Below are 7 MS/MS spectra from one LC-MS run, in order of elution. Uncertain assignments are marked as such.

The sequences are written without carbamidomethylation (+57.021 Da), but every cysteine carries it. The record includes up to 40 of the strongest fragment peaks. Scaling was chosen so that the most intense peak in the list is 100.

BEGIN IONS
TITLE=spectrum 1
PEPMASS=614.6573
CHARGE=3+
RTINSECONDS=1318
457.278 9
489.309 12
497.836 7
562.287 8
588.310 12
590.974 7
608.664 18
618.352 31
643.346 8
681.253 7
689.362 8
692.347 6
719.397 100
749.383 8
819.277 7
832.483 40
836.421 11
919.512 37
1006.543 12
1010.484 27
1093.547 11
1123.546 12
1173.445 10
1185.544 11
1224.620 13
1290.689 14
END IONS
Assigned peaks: 489.309 -> y_4; 618.352 -> y_5; 719.397 -> y_6; 832.483 -> y_7; 919.512 -> y_8; 1006.543 -> y_9; 749.383 -> b_6; 836.421 -> b_7; 1010.484 -> b_9; 562.287 -> b_10²⁺; 1224.620 -> b_11
Candidate sequences: {"KKFTDESSSLTEQITK": "probable, 90%"}
Molecular formula: C79H132N20O30
Monoisotopic mass: 1840.9418 Da
Explained intensity: 67%

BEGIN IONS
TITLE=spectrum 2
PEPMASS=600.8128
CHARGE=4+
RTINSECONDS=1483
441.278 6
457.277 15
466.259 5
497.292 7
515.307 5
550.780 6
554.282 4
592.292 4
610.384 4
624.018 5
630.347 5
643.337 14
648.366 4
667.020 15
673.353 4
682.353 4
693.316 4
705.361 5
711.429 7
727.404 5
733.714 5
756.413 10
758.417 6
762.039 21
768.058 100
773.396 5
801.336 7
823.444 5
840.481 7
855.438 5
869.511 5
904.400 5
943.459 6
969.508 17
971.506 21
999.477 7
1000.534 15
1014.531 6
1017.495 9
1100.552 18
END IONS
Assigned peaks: no ion series assigned
Candidate sequences: unknown

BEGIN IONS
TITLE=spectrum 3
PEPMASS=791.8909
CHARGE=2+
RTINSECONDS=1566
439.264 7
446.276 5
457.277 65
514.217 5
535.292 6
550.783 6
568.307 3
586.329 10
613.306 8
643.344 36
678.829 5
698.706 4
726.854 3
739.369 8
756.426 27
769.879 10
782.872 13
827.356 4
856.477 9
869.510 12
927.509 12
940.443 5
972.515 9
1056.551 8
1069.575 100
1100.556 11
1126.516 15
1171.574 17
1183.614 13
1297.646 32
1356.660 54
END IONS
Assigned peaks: 643.344 -> y_5; 756.426 -> y_6; 827.356 -> b_6; 940.443 -> b_7; 782.872 -> p-H2O²⁺
Candidate sequences: {"YPHHEYLPIEER": "outside chance, 35%"}

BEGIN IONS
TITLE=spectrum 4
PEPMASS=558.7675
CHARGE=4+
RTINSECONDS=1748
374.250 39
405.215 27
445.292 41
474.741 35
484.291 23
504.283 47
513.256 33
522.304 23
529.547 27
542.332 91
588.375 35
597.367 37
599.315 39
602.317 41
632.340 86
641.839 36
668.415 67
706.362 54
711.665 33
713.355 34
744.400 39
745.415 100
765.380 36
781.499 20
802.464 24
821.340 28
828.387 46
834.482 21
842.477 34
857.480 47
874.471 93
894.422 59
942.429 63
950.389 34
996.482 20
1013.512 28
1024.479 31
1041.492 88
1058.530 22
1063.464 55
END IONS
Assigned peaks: no ion series assigned
Candidate sequences: not identified

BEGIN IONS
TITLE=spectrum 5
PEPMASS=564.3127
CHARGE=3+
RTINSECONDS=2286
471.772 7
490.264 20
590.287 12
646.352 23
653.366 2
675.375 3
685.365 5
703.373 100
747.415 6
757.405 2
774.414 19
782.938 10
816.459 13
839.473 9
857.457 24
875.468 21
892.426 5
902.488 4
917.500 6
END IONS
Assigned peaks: 490.264 -> y_4; 646.352 -> y_6; 816.459 -> y_8; 917.500 -> y_9; 590.287 -> b_5; 703.373 -> b_6; 774.414 -> b_7; 875.468 -> b_8; 685.365 -> b_6-H2O; 857.457 -> b_8-H2O
Candidate sequences: {"KFQDALATLGGVLDSR": "probable, 90%"}
Molecular formula: C74H123N21O24
Monoisotopic mass: 1689.9050 Da
Explained intensity: 83%

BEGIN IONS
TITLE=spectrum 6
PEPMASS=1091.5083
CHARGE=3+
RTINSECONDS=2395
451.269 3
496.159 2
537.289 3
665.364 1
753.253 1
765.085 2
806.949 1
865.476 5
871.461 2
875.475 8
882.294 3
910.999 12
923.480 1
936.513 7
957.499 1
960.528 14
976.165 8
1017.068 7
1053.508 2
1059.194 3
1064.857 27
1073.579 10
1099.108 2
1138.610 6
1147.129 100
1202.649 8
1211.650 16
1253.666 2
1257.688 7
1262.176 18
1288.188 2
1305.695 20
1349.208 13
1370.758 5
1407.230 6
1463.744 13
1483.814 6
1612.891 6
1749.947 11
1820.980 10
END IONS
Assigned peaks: no ion series assigned
Candidate sequences: no reliable match

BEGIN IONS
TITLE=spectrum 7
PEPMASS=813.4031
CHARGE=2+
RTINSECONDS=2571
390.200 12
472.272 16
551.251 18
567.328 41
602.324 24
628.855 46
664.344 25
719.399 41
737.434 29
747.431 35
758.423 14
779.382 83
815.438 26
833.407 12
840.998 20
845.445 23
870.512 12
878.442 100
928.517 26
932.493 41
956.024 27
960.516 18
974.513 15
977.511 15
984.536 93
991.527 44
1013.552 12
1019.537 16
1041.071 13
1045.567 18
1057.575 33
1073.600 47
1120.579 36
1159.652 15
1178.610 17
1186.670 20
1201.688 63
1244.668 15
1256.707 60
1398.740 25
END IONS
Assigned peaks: no ion series assigned
Candidate sequences: unknown

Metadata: organism=Arabidopsis thaliana. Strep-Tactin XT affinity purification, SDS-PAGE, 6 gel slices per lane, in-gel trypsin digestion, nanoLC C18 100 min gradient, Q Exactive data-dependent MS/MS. Recorded for this sample: material: rosette leaf, StrepTactin affinity eluate. Enzyme used for proteolysis: trypsin. Data were collected on Q Exactive.